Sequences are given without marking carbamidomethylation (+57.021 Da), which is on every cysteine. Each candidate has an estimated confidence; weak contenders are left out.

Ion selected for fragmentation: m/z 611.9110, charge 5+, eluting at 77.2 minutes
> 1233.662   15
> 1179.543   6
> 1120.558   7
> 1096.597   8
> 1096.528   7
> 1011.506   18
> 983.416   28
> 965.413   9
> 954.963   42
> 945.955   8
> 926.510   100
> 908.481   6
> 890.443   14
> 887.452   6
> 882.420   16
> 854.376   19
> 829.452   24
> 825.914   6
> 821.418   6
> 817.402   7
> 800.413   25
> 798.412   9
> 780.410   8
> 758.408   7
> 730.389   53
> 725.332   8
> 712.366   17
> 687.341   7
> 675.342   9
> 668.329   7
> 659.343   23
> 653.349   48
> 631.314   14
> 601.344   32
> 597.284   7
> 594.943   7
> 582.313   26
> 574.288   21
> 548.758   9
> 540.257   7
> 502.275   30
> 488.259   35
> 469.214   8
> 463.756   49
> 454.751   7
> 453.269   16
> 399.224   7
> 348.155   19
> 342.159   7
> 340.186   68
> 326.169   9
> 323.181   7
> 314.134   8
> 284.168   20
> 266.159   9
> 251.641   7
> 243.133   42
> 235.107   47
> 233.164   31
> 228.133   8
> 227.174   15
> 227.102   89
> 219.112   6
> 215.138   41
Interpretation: FSPEIIEAFIEECKEHGLPVELFGHK - near certain
Modified residues: only the fixed ones
Formula: C141H211N33O41S
Calculated mass: 3054.5161 Da
Matched intensity: 71%
Cleavages seen: 15 of 25
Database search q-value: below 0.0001
Taxon: Phaeodactylum tricornutum
Measured neutral mass: 3054.519 Da
Order not shown by the fragments: F1-S2, P3-I5, I6-E7, C13-E15, H16-L18, F23-G24, H25-K26
Annotation:
ion	m/z
int(EI-CO)	215.14
int(AF)	219.11
int(PE)	227.10
int(II)	227.17
b_2	235.11
int(EI)	243.13
y_2-H2O	266.16
y_2	284.17
int(SPE)	314.13
y_3-H2O	323.18
int(PVE)	326.17
int(PEI)	340.19
int(EAF)	348.16
int(PEII)	453.27
y_8-H2O++	454.75
y_8++	463.76
y_4	488.26
b_5	574.29
int(PEIIE)	582.31
y_5	601.34
int(PEIIEA)	653.35
y_6	730.39
y_14-NH3++	817.40
y_14++	825.91
y_7	829.45
b_8	887.45
y_15++	890.44
y_8	926.51
y_16-H2O++	945.96
y_16++	954.96
y_17++	1011.51
y_19++	1120.56
y_11	1233.66

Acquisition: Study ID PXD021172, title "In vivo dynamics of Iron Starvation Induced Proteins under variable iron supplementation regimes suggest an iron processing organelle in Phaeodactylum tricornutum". Species: Phaeodactylum tricornutum. Sample conditions: material: cells. Digestion was done with trypsin. Mass spectrometer used: Q Exactive Plus.